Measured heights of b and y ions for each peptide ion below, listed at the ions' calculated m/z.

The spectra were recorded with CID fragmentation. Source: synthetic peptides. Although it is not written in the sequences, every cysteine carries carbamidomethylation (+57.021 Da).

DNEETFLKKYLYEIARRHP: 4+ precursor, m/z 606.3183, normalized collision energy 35
1154.643(1) "y9"
1105.552(1) "b9"
1085.568(1) "b17^2"
1032.573(1) "y16^2"
1007.518(1) "b16^2"
977.457(1) "b8"
968.052(1) "y15^2"
929.467(1) "b15^2"
917.528(1) "y14^2"
878.495(1) "y7"
849.362(1) "b7"
843.994(2) "y13^2"
837.406(2) "b13^2"
787.452(5) "y12^2"
749.453(1) "y6"
736.278(1) "b6"
731.732(100) "y17^3"
723.404(10) "y11^2"
691.354(2) "b11^2"
688.718(83) "y16^3"
672.014(2) "b16^3"
659.357(36) "y10^2"
645.704(36) "y15^3"
634.812(2) "b10^2"
612.021(4) "y14^3"
596.301(1) "b14^3"
589.210(4) "b5"
577.825(73) "y9^2"
565.332(8) "y4"
562.998(7) "y13^3"
553.280(4) "b9^2"
525.304(6) "y12^3"
521.283(22) "y8^2"
515.593(1) "b12^3"
489.232(1) "b8^2"
488.162(2) "b4"
482.605(7) "y11^3"
461.238(1) "b11^3"
439.907(3) "y10^3"
439.751(3) "y7^2"
423.543(1) "b10^3"
409.231(1) "y3"
385.552(1) "y9^3"
375.230(10) "y6^2"
369.189(1) "b9^3"
359.120(2) "b3"
347.858(1) "y8^3"
318.688(1) "y5^2"
283.169(1) "y4^2"
253.130(1) "y2"
230.077(5) "b2"
212.794(3) "y5^3"
205.119(1) "y3^2"
189.115(1) "y4^3"

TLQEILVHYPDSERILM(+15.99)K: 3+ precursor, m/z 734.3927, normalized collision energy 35
1525.753(1) "b13"
1503.762(1) "y12"
1404.694(1) "y11"
1396.711(1) "b12"
1309.679(7) "b11"
1267.635(4) "y10"
1194.652(1) "b10"
1104.572(9) "y9"
1097.599(5) "b9"
1050.562(5) "y17^2"
1007.519(3) "y8"
994.019(100) "y16^2"
954.515(9) "b16^2"
934.536(12) "b8"
929.990(91) "y15^2"
897.973(4) "b15^2"
892.492(7) "y7"
865.469(52) "y14^2"
841.431(3) "b14^2"
808.927(86) "y13^2"
805.460(3) "y6"
797.477(4) "b7"
763.380(1) "b13^2"
752.385(37) "y12^2"
702.851(61) "y11^2"
698.859(17) "b12^2"
698.408(17) "b6"
676.417(7) "y5"
655.343(6) "b11^2"
634.321(24) "y10^2"
597.830(3) "b10^2"
585.324(8) "b5"
552.790(7) "y9^2"
549.303(3) "b9^2"
520.316(2) "y4"
504.263(1) "y8^2"
472.240(12) "b4"
467.771(2) "b8^2"
446.750(20) "y7^2"
407.232(2) "y3"
403.234(1) "y6^2"
343.198(4) "b3"
338.712(2) "y5^2"
294.148(3) "y2"
215.139(2) "b2"

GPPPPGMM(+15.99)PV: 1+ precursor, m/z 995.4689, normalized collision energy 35
938.447(3) "y9"
878.390(5) "b9"
841.395(100) "y8"
781.337(34) "b8"
744.342(16) "y7"
647.289(9) "y6"
634.302(11) "b7"
550.236(1) "y5"
503.261(4) "b6"
493.215(1) "y4"
446.240(1) "b5"
362.174(1) "y3"
349.187(1) "b4"

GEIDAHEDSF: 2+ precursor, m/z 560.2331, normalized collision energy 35
954.380(100) "b9"
933.395(52) "y8"
867.348(64) "b8"
820.311(78) "y7"
752.321(9) "b7"
705.284(21) "y6"
634.247(14) "y5"
623.278(14) "b6"
497.188(9) "y4"
486.219(46) "b5"
477.694(65) "b9^2"
467.201(99) "y8^2"
434.178(12) "b8^2"
415.182(9) "b4"
410.659(2) "y7^2"
368.145(2) "y3"
353.146(2) "y6^2"
312.143(2) "b6^2"
300.155(17) "b3"
253.118(40) "y2"
187.071(17) "b2"
166.086(30) "y1"

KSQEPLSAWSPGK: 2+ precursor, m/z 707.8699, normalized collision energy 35
1286.638(43) "y12"
1268.627(9) "b12"
1211.605(1) "b11"
1199.605(9) "y11"
1114.553(70) "b10"
1071.547(19) "y10"
1027.521(28) "b9"
942.504(100) "y9"
845.452(3) "y8"
841.441(11) "b8"
770.404(9) "b7"
732.367(15) "y7"
683.372(14) "b6"
645.336(13) "y6"
643.822(7) "y12^2"
634.817(4) "b12^2"
606.306(3) "b11^2"
600.306(3) "y11^2"
574.298(17) "y5"
570.288(1) "b5"
557.780(2) "b10^2"
514.264(1) "b9^2"
473.235(16) "b4"
471.756(2) "y9^2"
423.229(1) "y8^2"
421.224(1) "b8^2"
388.219(28) "y4"
366.687(1) "y7^2"
344.193(3) "b3"
342.190(1) "b6^2"
323.171(1) "y6^2"
301.187(54) "y3"
216.134(3) "b2"
204.134(2) "y2"

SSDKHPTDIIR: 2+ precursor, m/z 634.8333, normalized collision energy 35
1094.595(3) "y9"
1094.548(3) "b10"
981.464(1) "b9"
979.568(1) "y8"
868.380(11) "b8"
851.473(60) "y7"
753.353(1) "b7"
714.414(100) "y6"
652.305(1) "b6"
617.362(10) "y5"
591.317(2) "y10^2"
555.252(5) "b5"
547.801(4) "y9^2"
547.777(4) "b10^2"
516.314(2) "y4"
490.288(14) "y8^2"
426.240(20) "y7^2"
418.193(7) "b4"
401.287(15) "y3"
377.180(1) "b7^2"
357.711(2) "y6^2"
309.184(1) "y5^2"
290.098(1) "b3"
288.203(1) "y2"

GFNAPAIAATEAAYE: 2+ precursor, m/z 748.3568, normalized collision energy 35
1438.685(1) "y14"
1348.653(7) "b14"
1291.616(1) "y13"
1185.590(14) "b13"
1177.573(3) "y12"
1114.553(3) "b12"
1106.536(23) "y11"
1043.516(6) "b11"
1009.484(2) "y10"
938.447(7) "y9"
914.473(6) "b10"
825.362(100) "y8"
813.425(17) "b9"
754.325(5) "y7"
742.388(1) "b8"
683.288(22) "y6"
671.351(79) "b7"
582.241(5) "y5"
558.267(4) "b6"
487.230(1) "b5"
453.198(4) "y4"
390.177(10) "b4"
382.161(2) "y3"
319.140(2) "b3"
311.124(9) "y2"